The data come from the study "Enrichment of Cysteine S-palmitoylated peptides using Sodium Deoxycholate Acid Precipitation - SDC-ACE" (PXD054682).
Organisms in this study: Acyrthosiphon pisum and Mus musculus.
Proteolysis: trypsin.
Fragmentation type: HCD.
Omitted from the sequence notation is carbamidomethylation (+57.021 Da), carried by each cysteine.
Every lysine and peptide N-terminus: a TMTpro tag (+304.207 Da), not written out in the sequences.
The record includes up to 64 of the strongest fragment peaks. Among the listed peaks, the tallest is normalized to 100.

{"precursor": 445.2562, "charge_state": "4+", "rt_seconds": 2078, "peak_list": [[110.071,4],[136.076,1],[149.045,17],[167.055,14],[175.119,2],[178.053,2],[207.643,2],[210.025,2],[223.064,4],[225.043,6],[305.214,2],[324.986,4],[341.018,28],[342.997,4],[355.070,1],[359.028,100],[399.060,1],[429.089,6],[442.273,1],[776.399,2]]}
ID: HQQACLREK [tentative, 60%]
Measured neutral mass: 1776.996 Da
Peak labels: 110.071 (immonium H), 305.214 (tag ion), 442.273 (b1)